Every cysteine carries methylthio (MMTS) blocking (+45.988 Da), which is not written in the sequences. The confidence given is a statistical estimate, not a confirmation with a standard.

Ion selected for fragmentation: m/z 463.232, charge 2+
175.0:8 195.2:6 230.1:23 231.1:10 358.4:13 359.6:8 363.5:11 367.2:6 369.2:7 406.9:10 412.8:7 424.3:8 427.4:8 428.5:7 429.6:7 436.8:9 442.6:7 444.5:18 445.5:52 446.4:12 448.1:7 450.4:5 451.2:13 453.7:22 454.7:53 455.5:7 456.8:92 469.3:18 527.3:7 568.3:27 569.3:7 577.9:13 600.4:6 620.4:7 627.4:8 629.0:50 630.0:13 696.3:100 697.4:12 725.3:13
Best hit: TQQVYMR, confident
Modifications: none
Backbone bonds with an ion: 6 of 6
Protein: MAGUK p55 subfamily member 6 (BEMITA_LOCUS8688, A0A9P0ABZ0)
Organism: Bemisia tabaci
Assignments:
175.0 → y1
230.1 → b2
358.4 → b3
412.8 → y6(2+)
451.2 → y3-18
469.3 → y3
568.3 → y4
569.3 → y4 M+1
620.4 → b5
696.3 → y5
697.4 → y5 M+1

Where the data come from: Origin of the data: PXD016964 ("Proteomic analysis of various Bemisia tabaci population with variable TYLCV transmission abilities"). Sample organism: Bemisia tabaci. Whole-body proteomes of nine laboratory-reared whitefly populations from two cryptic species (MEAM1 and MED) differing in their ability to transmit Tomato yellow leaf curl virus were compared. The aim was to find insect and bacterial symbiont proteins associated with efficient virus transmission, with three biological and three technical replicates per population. Recorded for this sample: material: whole adult insects; medium: cotton seedlings. The peptides result from digestion with trypsin. The mass spectrometer was LTQ Orbitrap Velos. Fragment masses are of low resolution, good to about 0.5 m/z.